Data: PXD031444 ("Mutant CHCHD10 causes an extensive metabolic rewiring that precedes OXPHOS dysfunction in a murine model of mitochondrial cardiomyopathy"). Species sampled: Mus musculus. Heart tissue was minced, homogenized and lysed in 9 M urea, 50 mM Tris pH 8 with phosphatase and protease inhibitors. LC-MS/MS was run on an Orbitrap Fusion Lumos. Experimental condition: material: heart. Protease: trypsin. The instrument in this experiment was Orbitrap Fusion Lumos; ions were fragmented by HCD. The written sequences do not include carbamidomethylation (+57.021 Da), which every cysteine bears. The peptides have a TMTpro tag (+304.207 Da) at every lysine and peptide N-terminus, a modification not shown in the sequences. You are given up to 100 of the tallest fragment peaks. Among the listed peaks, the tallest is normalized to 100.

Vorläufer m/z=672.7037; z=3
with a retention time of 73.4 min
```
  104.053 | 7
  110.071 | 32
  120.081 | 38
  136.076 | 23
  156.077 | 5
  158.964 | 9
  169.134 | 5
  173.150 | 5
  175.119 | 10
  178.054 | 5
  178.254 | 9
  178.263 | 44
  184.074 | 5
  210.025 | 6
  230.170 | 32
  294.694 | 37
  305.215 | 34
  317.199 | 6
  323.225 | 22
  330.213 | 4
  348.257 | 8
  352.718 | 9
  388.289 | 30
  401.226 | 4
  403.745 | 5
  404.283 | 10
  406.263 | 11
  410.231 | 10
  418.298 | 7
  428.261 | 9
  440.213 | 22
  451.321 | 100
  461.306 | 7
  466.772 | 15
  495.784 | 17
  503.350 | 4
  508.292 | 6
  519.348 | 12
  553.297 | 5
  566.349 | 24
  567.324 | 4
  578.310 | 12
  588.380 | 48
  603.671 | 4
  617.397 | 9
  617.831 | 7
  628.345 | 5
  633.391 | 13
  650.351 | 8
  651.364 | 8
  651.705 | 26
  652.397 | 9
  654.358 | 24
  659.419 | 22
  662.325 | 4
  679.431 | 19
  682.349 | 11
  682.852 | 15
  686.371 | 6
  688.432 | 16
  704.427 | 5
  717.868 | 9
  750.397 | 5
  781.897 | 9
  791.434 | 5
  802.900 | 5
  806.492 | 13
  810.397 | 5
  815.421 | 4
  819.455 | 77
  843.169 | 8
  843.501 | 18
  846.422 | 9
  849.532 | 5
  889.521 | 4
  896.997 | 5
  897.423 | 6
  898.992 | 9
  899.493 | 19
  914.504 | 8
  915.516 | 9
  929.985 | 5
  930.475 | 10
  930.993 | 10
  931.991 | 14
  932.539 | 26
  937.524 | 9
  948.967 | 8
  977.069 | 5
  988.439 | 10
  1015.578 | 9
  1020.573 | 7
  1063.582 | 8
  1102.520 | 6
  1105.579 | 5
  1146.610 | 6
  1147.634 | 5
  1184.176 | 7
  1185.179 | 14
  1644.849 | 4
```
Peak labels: 451.32 y1 | 588.38 y2 | 294.69 y2(2+) | 659.42 y3 | 330.21 y3(2+) | 806.49 y4 | 403.75 y4(2+) | 937.52 y5 | 406.26 b1 | 519.35 b2 | 633.39 b3 | 704.43 b4 | 819.46 b5 | 932.54 b6 | 915.52 b6-NH3 | 1015.58 b7-CH4SO | 1146.61 b8-CH4SO | 104.05 imm. M | 110.07 imm. H | 120.08 imm. F | 305.22 intact tag
Top hit: TLNADLM(ox)MFAHK
How sure: tentative
Next best: TLNADLMM(ox)FAHK (tentative)
The fragments leave the site open.
Source protein: Laminin subunit alpha-2 (Lama2, Q60675)
Organism: Mus musculus
Neutral mass: 2015.089 Da